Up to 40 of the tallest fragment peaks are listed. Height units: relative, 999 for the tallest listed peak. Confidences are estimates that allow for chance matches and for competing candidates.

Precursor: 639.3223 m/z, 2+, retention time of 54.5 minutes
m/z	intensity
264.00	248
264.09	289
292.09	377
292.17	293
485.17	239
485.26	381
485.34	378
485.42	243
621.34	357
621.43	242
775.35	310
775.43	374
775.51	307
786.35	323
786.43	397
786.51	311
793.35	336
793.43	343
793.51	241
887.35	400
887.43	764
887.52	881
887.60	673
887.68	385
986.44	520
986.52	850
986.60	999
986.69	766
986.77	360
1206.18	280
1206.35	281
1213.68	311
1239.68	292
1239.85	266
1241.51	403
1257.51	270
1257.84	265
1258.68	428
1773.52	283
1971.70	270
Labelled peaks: none made
Interpretation: no reliable match

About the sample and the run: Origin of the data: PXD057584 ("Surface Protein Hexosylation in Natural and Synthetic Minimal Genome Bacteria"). Species in the dataset: Mycoplasmoides genitalium G37 and Mycoplasma mycoides subsp. capri str. GM12. The study tests whether the surface protein hexosylation system, which uses hexoses cleaved from exogenous oligosaccharides, is conserved in minimal-genome mycoplasmas, including the synthetic minimal bacterium JCVI-Syn3A. Membrane-enriched proteins were digested and analysed by LC-MS/MS to find hexosylated peptides and sites. Conditions of this sample: strain: JCVI-Syn3A; material: membrane-enriched cell fraction; genotype: synthetic minimal genome; medium: SP4 medium with 3 mg/mL maltose; time: stationary phase; extract: trypsin/Lys-C digest, C18 cleanup. Proteins were digested with trypsin. The data come from LTQ Orbitrap Velos Pro. Fragment m/z values are accurate only to about 0.5.